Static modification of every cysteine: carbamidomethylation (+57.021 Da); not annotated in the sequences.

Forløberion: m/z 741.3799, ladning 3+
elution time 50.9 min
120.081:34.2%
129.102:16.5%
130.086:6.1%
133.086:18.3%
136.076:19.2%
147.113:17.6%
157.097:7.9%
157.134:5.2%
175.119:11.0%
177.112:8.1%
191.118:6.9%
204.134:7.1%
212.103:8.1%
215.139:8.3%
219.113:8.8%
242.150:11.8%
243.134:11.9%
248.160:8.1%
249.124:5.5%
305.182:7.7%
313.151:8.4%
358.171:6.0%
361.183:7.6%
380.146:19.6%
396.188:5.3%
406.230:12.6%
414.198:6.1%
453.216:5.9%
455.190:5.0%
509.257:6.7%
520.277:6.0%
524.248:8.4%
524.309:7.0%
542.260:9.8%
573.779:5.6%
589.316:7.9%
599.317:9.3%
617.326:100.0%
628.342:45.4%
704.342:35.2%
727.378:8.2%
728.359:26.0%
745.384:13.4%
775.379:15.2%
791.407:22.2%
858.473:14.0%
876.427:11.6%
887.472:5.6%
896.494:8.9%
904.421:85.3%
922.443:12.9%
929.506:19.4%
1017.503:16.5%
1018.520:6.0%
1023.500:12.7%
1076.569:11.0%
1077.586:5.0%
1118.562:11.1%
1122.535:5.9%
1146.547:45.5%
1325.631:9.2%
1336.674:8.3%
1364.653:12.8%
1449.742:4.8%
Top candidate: RVTTMDAELEFAIQPNTTGK
ID confidence: very likely
Modifications: none
Molecular formula: C95H156N26O33S
Mass error: +5.8 ppm
Backbone bonds with an ion: 15 of 19
Stretches of unproven order: R1-M5
Peak identities: 120.081 is b2-NH3^2, 129.102 is y1-H2O, 130.086 is y1-NH3, 147.113 is y1, 191.118 is int FA-CO, 204.134 is y2, 212.103 is int PN, 215.139 is int EL-CO, 219.113 is int FA, 242.150 is int IQ, 243.134 is int EL, 305.182 is y3, 313.151 is int PNT, 406.230 is y4, 414.198 is int PNTT, 509.257 is b9^2, 520.277 is y5, 573.779 is b10^2, 589.316 is b5, 599.317 is y6-H2O, 617.326 is y6, 704.342 is b6, 727.378 is y7-H2O, 728.359 is y7-NH3, 745.384 is y7, 775.379 is b7, 858.473 is y8, 876.427 is a8, 904.421 is b8, 929.506 is y9, 1017.503 is b9, 1076.569 is y10, 1146.547 is b10, 1364.653 is b12

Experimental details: The sample is from Homo sapiens. Recorded for this sample: clinical group: histologically normal; time: adult; material: monocytes; extract: basic reversed-phase peptide fractionation; method: basic reversed-phase fractionation, LTQ Orbitrap Elite; fraction: 10. Fragment ions were generated by HCD.